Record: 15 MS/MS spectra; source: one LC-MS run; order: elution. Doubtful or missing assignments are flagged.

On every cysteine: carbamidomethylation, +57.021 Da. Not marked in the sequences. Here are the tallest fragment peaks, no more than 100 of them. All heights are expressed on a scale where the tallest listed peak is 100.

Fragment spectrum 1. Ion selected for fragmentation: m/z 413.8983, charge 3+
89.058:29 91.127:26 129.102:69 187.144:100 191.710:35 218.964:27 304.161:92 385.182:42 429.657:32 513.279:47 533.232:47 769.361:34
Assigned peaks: y2 +ER at 304.161 | y4 +ND at 533.232 | y6 +HV at 769.361 | y6++ at 385.182 | y8++ +KK at 513.279 | a2 at 187.144
Proposed sequence: TLKKHVNDER
Est. probability: 0.90
Alternatives: n/a
Calculated mass: 1238.6731 Da
Backbone bonds with an ion: 4 of 9
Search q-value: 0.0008
Stretches of unproven order: T1-L2, H5-V6, N7-D8, E9-R10

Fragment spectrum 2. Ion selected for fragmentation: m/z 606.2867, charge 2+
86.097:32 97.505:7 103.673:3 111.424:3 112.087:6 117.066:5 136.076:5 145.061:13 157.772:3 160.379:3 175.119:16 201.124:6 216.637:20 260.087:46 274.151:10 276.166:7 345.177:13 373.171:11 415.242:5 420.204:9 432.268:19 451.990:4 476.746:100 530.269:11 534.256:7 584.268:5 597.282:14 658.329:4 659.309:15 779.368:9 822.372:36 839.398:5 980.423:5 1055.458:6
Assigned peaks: y1 +R at 175.119 | y2 +T at 276.166 | y3 +R at 432.268 | y6 +YED at 839.398 | y6++ at 420.204 | y7++ +I at 476.746 | y8++ +D at 534.256 | b2 +SG at 145.061 | b3 +D at 260.087 | b4 +I at 373.171 | y3-NH3 at 415.242 | y4-NH3 at 530.269 | y5-H2O at 658.329 | y5-NH3 at 659.309 | y6-NH3 at 822.372 | a2 at 117.066 | a4 at 345.177 | prec-H2O++ at 597.282 | imm. L/I at 86.097 | imm. R-NH3 at 112.087 | imm. Y at 136.076
Proposed sequence: SGDIYEDRTR
Est. probability: 0.99
Alternatives: n/a
Calculated mass: 1210.5578 Da
Backbone bonds with an ion: 6 of 9
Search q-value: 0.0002
Stretches of unproven order: S1-G2, Y5-D7

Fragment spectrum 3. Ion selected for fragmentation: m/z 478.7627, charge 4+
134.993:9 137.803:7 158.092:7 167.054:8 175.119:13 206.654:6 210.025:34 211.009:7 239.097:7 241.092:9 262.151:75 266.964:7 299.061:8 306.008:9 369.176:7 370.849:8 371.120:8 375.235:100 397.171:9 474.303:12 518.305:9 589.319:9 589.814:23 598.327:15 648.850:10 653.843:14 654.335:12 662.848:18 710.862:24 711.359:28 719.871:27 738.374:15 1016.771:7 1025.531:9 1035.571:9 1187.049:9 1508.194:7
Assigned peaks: y1 +R at 175.119 | y2 +S at 262.151 | y3 +I at 375.235 | y4 +V at 474.303 | b11++ at 598.327 | b12++ +E at 662.848 | b13++ +N at 719.871 | y1-NH3 at 158.092 | b4-NH3 at 397.171 | b11-H2O++ at 589.319 | b11-NH3++ at 589.814 | b12-H2O++ at 653.843 | b12-NH3++ at 654.335 | b13-H2O++ at 710.862 | b13-NH3++ at 711.359
Proposed sequence: QDGLVKRPSVDENVISR
Est. probability: 0.90
Alternatives: n/a
Calculated mass: 1911.0174 Da
Backbone bonds with an ion: 6 of 16
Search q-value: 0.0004
Protein's organism: Trypanosoma cruzi
Stretches of unproven order: Q1-D11

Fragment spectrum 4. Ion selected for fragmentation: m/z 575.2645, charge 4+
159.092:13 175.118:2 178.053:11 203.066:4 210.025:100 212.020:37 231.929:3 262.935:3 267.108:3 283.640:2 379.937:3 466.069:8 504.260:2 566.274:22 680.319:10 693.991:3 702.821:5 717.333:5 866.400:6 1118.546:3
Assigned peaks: y1 +R at 175.118 | y4 +PYM at 566.274 | y4++ at 283.640 | y5 +N at 680.319 | y6 +W at 866.400 | b2 +SD at 203.066 | imm. W at 159.092
Proposed sequence: SDAYRKTQTDEHWNPYMR
Est. probability: 0.90
Alternatives: n/a
Calculated mass: 2297.0284 Da
Backbone bonds with an ion: 5 of 17
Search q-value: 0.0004
Stretches of unproven order: S1-D2, A3-H12, P15-M17

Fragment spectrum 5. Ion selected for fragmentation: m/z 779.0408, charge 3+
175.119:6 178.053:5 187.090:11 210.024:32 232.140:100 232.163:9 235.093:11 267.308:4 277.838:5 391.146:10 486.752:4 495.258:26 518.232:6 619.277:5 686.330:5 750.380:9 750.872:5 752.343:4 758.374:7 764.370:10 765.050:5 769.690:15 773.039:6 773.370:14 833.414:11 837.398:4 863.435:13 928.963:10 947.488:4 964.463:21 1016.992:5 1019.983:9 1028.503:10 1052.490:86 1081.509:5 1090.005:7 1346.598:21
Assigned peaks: y1 +R at 175.119 | y2 +G at 232.140 | y5 +GND at 518.232 | y6 +T at 619.277 | y8 +TI at 833.414 | y9++ +R at 495.258 | y14++ at 750.380 | b3 +MMQ at 391.146 | b12 at 1346.598 | b19++ at 1052.490 | y16-NH3++ at 863.435 | a2 at 235.093 | prec-H2O+++ at 773.039 | prec-NH3+++ at 773.370
Proposed sequence: MMQAMSRPLNADRTITGNDGR
Est. probability: 0.90
Alternatives: n/a
Calculated mass: 2334.0991 Da
Backbone bonds with an ion: 8 of 20
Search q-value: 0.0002
Stretches of unproven order: M1-Q3, A4-R7, P8-D12, T14-I15, G17-D19

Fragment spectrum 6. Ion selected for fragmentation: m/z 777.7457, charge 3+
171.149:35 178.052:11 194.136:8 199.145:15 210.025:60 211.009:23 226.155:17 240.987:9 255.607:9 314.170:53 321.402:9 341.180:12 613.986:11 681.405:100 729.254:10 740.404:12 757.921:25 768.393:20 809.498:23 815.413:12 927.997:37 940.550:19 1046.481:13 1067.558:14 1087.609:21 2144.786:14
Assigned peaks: y6 at 681.405 | y7 +K at 809.498 | y8 +M at 940.550 | y9 +F at 1087.609 | y13++ at 757.921 | y14++ +D at 815.413 | y16++ +PK at 927.997 | b2 +VV at 199.145 | b3 +D at 314.170 | a2 at 171.149 | PK internal at 226.155 | PKD internal at 341.180
Proposed sequence: VVDYPKDPDSKFMKPVNVPR
Est. probability: 0.90
Alternatives: n/a
Calculated mass: 2330.2093 Da
Backbone bonds with an ion: 9 of 19
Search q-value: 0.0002
Stretches of unproven order: P5-K6, P8-K11, P15-R20

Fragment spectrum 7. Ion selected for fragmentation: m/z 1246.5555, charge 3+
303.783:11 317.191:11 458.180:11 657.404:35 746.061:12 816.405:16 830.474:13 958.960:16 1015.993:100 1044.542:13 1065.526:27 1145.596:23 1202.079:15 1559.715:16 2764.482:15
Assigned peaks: y3 +AAR at 317.191 | y7 at 657.404 | y12 at 1044.542 | y13 +T at 1145.596 | y17++ at 816.405 | y20++ +GDI at 958.960 | y22++ +GG at 1015.993 | y23++ +V at 1065.526 | b4 at 458.180
Proposed sequence: NVEDYDGNNSNNNSAVGGGDIENDKTSGAGDGAIVAAR
Est. probability: 0.60
Alternatives: n/a

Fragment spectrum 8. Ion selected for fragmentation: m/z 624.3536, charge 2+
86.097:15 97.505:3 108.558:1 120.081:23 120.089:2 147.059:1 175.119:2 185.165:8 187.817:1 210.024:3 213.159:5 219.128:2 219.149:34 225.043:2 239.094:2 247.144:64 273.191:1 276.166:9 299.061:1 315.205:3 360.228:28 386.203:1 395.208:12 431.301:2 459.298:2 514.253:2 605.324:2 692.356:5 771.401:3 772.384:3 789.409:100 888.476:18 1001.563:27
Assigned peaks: y1 +R at 175.119 | y2 +T at 276.166 | y5 +TVE at 605.324 | y6 +S at 692.356 | y7 +P at 789.409 | y7++ at 395.208 | y8 +V at 888.476 | y9 +I at 1001.563 | b2 +FV at 247.144 | b3 +I at 360.228 | b4 +V at 459.298 | y7-H2O at 771.401 | y7-NH3 at 772.384 | y7-H2O++ at 386.203 | a2 at 219.149 | a4 at 431.301 | VI-CO internal at 185.165 | VI internal at 213.159 | PSTVE internal at 514.253 | imm. L/I at 86.097 | imm. F at 120.081
Proposed sequence: FVIVPSTVETR
Est. probability: 0.99
Alternatives: n/a
Calculated mass: 1246.6921 Da
Backbone bonds with an ion: 7 of 10
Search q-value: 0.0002
Stretches of unproven order: F1-V2, T7-E9

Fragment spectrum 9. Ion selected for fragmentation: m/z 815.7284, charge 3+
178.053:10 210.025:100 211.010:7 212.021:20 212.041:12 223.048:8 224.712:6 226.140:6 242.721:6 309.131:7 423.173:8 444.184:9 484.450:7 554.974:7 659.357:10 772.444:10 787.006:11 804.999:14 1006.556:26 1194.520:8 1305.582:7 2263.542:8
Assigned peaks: y5 at 659.357 | y6 +L at 772.444 | y8 +PH at 1006.556 | b3 +NGH at 309.131 | b4 +N at 423.173
Proposed sequence: NGHNEADLPDFTQPHLYHAIR
Est. probability: 0.90
Alternatives: n/a
Calculated mass: 2444.1622 Da
Backbone bonds with an ion: 5 of 20
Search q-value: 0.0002
Stretches of unproven order: N1-H3, E5-Q13, P14-H15, Y17-R21

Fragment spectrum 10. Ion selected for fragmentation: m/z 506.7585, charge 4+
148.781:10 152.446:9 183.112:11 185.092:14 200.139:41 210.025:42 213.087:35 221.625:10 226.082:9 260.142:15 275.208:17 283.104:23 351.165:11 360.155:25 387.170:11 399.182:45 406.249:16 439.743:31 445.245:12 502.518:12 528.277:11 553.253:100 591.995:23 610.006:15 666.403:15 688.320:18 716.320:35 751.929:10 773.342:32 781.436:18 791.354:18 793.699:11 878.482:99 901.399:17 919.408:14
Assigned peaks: y2 +KK at 275.208 | y3 +M at 406.249 | y5 +FI at 666.403 | y6 +D at 781.436 | y7 +P at 878.482 | y7++ at 439.743 | b7 at 791.354 | b8 +Q at 919.408 | b3-H2O at 399.182 | b5-H2O at 553.253 | b6-H2O at 716.320 | b7-H2O at 773.342 | b7-H2O++ at 387.170 | b8-H2O at 901.399 | PD-CO internal at 185.092 | PD internal at 213.087 | MK internal at 260.142 | PDF internal at 360.155
Proposed sequence: EMRPGYGQNLPDFIMKK
Est. probability: 0.90
Alternatives: n/a
Calculated mass: 2023.0019 Da
Backbone bonds with an ion: 7 of 16
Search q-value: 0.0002
Stretches of unproven order: E1-G7, N9-L10, F13-I14

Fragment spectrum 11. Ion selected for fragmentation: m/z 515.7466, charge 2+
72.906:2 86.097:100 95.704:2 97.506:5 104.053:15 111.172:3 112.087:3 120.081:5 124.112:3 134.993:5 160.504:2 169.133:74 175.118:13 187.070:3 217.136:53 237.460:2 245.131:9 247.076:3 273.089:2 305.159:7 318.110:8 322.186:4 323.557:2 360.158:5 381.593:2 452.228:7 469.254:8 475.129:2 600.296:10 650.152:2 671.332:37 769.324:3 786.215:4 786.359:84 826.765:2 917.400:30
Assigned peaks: y1 +R at 175.118 | y2 +F at 322.186 | y3 +F at 469.254 | y4 +M at 600.296 | y5 +A at 671.332 | y6 +D at 786.359 | y7 +M at 917.400 | b2 +IM at 245.131 | b3 +D at 360.158 | y2-NH3 at 305.159 | y3-NH3 at 452.228 | a2 at 217.136 | DA internal at 187.070 | MD internal at 247.076 | MDA internal at 318.110 | imm. L/I at 86.097 | imm. M at 104.053 | imm. R-NH3 at 112.087 | imm. F at 120.081
Proposed sequence: IMDAMFFR
Est. probability: 0.99
Alternatives: n/a
Calculated mass: 1029.4776 Da
Backbone bonds with an ion: 7 of 7
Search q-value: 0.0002
Stretches of unproven order: none

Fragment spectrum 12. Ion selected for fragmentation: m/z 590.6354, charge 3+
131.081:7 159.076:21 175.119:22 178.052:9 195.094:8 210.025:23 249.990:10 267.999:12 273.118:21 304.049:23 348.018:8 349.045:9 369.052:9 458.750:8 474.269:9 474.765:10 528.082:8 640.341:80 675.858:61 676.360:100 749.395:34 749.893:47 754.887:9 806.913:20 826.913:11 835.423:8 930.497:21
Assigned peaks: y1 +R at 175.119 | y7++ at 474.269 | y10++ +GFQ at 640.341 | y11++ +A at 675.858 | y12++ +F at 749.395 | b2 +TG at 159.076 | b3 +N at 273.118 | y7-NH3 at 930.497 | a2 at 131.081 | y11++ 13C at 676.360 | y12++ 13C at 749.893
Proposed sequence: TGNFAGFQPLRFMQR
Est. probability: 0.90
Alternatives: n/a
Calculated mass: 1768.8831 Da
Backbone bonds with an ion: 6 of 14
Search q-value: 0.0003
Stretches of unproven order: T1-G2, G6-Q8, P9-Q14

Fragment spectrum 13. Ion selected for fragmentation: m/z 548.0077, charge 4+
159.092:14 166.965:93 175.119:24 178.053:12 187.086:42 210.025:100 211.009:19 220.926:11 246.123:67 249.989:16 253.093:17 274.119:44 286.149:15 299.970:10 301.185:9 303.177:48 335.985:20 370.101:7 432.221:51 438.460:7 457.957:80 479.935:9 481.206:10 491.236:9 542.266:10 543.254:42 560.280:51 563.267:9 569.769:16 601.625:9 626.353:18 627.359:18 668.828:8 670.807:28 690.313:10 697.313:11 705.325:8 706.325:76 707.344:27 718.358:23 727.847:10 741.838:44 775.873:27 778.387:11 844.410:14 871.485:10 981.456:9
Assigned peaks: y1 +R at 175.119 | y2 +Q at 303.177 | y3 +E at 432.221 | y4 +Q at 560.280 | y5 +F at 707.344 | y6 +A at 778.387 | y11++ at 668.828 | y12++ +V at 718.358 | y13++ +D at 775.873 | y14++ +H at 844.410 | y14+++ at 563.267 | b2 +SW at 274.119 | b11++ at 670.807 | b12++ +A at 706.325 | b13++ +A at 741.838 | y2-NH3 at 286.149 | y4-H2O at 542.266 | y4-NH3 at 543.254 | y5-NH3 at 690.313 | b12-H2O++ at 697.313 | a2 at 246.123 | DH internal at 253.093 | LDHD internal at 481.206 | imm. W at 159.092
Proposed sequence: SWLDHDVARMEAAFQEQR
Est. probability: 0.90
Alternatives: n/a
Calculated mass: 2188.0120 Da
Backbone bonds with an ion: 12 of 17
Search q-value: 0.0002
Stretches of unproven order: S1-W2, L3-D4, A8-E11

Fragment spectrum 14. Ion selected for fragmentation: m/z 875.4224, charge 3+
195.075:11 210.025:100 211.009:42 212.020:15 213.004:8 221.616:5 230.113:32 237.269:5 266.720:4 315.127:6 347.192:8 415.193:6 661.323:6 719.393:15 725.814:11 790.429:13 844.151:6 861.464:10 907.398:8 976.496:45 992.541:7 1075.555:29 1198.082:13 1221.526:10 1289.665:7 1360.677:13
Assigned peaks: y3 +AEK at 347.192 | y7 at 719.393 | y8 +A at 790.429 | y9 +A at 861.464 | y10 +D at 976.496 | y11 +V at 1075.555 | y13 +DV at 1289.665 | y14 +A at 1360.677 | y23++ at 1198.082 | b2 +TQ at 230.113 | b4 +NA at 415.193 | b13++ at 725.814 | NAE internal at 315.127
Proposed sequence: TQNAEDMKAFQADVVDAASTALAEK
Est. probability: 0.90
Alternatives: n/a
Calculated mass: 2623.2436 Da
Backbone bonds with an ion: 11 of 24
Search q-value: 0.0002
Stretches of unproven order: T1-Q2, N3-A4, E5-Q11, S19-L22, A23-K25

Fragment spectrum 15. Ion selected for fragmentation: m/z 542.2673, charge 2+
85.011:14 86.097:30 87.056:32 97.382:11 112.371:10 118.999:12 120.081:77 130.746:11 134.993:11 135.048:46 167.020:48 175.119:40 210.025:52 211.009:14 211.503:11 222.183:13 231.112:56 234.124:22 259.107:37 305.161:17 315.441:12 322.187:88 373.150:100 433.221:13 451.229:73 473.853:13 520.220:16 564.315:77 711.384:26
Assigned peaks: y1 +R at 175.119 | y2 +F at 322.187 | y3 +E at 451.229 | y4 +I at 564.315 | y5 +F at 711.384 | b2 +[Gln->pyro-Glu]-QF at 259.107 | b3 +N at 373.150 | b4 +F at 520.220 | y2-NH3 at 305.161 | y3-H2O at 433.221 | a2 at 231.112 | imm. L/I at 86.097 | imm. N at 87.056 | imm. F at 120.081
Proposed sequence: [Gln->pyro-Glu]-QFNFIEFR
Est. probability: 0.99
Alternatives: n/a
Calculated mass: 1082.5185 Da
Backbone bonds with an ion: 6 of 7
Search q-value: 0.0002
Stretches of unproven order: Q1-F2

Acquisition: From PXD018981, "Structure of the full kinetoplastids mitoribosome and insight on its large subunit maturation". Organisms in this study: Leishmania tarentolae and Trypanosoma cruzi cruzi. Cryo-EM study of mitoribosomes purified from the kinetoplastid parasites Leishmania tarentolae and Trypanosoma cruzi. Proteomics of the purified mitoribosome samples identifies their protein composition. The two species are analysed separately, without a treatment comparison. Digest: trypsin. MS instrument: Q Exactive.